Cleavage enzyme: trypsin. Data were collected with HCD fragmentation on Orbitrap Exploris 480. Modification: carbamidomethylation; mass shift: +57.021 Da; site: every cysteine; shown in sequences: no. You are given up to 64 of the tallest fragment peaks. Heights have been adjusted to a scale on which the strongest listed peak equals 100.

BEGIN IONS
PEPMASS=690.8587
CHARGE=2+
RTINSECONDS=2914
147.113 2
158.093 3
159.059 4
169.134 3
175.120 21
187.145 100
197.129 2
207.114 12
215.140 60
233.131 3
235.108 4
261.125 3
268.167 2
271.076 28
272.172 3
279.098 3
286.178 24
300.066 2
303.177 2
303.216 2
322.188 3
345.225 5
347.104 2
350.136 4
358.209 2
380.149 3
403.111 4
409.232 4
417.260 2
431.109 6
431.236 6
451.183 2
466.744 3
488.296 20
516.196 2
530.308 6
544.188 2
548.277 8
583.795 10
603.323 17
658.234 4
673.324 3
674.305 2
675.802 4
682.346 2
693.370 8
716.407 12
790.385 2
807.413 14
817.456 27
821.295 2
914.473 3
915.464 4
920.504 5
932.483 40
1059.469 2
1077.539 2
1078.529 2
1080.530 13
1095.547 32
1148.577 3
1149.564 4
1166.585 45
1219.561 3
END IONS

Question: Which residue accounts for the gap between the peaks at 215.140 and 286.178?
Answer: Spacing 71.038 -> alanine (A), residue mass 71.037.

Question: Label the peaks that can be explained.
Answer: 187.145 -> a2 | 215.140 -> b2 | 1166.585 -> y10 | 932.483 -> y8 | 1095.547 -> y9 | 817.456 -> y7 | 286.178 -> b3 | 175.120 -> y1 | 488.296 -> y4 | 603.323 -> y5 | 207.114 -> internal AY-CO | 716.407 -> y6 | 583.795 -> y10++ | 548.277 -> y9++ | 235.108 -> internal AY | 350.136 -> internal AYD | 915.464 -> y8-NH3 | 409.232 -> y7++ | 1149.564 -> y10-NH3 | 466.744 -> y8++ | 279.098 -> internal YD | 914.473 -> y8-H2O | 380.149 -> internal YDT | 158.093 -> y1-NH3 | 1148.577 -> y10-H2O | 417.260 -> y3 | 1078.529 -> y9-NH3 | 303.216 -> y2 | 682.346 -> p-NH3++ | 451.183 -> internal AYDT | 268.167 -> b3-H2O | 1077.539 -> y9-H2O | 197.129 -> b2-H2O

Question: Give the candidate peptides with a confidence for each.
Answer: TLAYDTLDANKR
Confidence: firm, 99%

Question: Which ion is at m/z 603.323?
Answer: m/z 603.323 is assigned as y5, that is, the last 5 residues (DANKR), charge 1+.

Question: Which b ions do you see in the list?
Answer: b2 and b3.

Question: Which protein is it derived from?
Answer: Glucosamine-6-phosphate isomerase (101746460, A0A8R2AKN6), residues 161 to 172; the same sequence is also encoded elsewhere (other genes: 1).